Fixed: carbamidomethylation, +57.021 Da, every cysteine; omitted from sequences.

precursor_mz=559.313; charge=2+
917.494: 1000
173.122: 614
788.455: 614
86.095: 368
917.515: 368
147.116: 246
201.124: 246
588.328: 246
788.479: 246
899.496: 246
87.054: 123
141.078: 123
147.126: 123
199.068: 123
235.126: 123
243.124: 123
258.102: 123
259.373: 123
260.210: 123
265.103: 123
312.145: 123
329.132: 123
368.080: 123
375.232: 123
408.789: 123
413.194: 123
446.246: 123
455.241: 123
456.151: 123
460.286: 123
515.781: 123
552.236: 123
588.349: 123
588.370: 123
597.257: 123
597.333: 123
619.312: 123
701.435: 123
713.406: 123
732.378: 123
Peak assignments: 588.328 y5, 788.455 y7, 917.494 y8, 201.124 b2, 899.496 y8-H2O, 86.095 imm(L/I)
Likeliest peptide: SLESLQEALK
Confidence: probable
Elemental formula: C48H84N12O18
Calculated monoisotopic mass: 1116.6027 Da

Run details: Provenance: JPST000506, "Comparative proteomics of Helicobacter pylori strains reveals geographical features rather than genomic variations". Experimental condition: organism: Helicobacter pylori. Cleaved with trypsin.